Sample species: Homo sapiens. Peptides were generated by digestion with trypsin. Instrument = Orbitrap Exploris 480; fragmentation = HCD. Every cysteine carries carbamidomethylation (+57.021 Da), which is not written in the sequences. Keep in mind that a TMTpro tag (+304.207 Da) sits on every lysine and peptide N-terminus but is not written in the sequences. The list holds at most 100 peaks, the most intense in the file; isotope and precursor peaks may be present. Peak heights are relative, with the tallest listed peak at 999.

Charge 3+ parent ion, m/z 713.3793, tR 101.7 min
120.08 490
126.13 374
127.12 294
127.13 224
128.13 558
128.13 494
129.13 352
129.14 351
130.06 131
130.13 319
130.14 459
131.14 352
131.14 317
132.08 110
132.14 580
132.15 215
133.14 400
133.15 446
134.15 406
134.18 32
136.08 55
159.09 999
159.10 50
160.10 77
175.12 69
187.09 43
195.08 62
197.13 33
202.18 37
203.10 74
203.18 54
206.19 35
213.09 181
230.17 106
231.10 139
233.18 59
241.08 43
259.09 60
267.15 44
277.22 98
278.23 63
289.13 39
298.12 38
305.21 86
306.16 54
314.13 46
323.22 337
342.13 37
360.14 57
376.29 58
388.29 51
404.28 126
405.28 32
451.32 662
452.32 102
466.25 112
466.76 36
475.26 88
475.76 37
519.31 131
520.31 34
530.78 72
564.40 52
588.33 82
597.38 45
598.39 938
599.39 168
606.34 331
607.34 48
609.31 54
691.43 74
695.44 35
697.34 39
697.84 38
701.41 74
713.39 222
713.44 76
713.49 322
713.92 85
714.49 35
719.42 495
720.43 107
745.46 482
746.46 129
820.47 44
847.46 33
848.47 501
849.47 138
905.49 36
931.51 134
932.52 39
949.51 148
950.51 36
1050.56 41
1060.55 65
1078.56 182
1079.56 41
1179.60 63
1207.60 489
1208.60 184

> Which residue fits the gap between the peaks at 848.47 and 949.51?
The spacing of 101.04 matches threonine (T), whose residue mass is 101.05.

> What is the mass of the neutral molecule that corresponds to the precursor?
It is 2137.116 Da, since (m/z − 1.00728) × 3 gives that value.

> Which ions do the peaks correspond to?
ion	m/z
y(1)	451.32
y(2)	598.39
y(3)	745.46
b(1)	404.28
b(2)	519.31
b(3)	606.34
b(4)	719.42
b(5)	848.47
b(6)	949.51
b(7)	1078.56
b(8)	1207.60
b(3)-18	588.33
b(4)-18	701.41
b(6)-18	931.51
b(7)-18	1060.55
a(1)	376.29
a(4)	691.43
a(5)	820.47
a(7)	1050.56
a(8)	1179.60
internal ET-28	203.10
internal ET-18	213.09
internal ET	231.10
internal EE-18	241.08
internal EE	259.09
internal ETE-18	342.13
internal ETE	360.14
F immonium	120.08
W immonium	159.09
cleaved tag	305.21
reporter	126.13
reporter	127.12
reporter	127.13
reporter	128.13
reporter	128.13
reporter	129.13
reporter	129.14
reporter	130.13
reporter	130.14
reporter	131.14
reporter	131.14
reporter	132.14
reporter	132.15
reporter	133.14
reporter	133.15
reporter	134.15
W immonium M+1	160.10
b(1) M+1	405.28
y(1) M+1	452.32
b(2) M+1	520.31
y(2) M+1	599.39
b(3) M+1	607.34
b(4) M+1	720.43
y(3) M+1	746.46
b(5) M+1	849.47
b(6) M+1	950.51
b(7) M+1	1079.56
b(8) M+1	1208.60

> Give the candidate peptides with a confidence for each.
1) VDSLETEEWFFK, 99%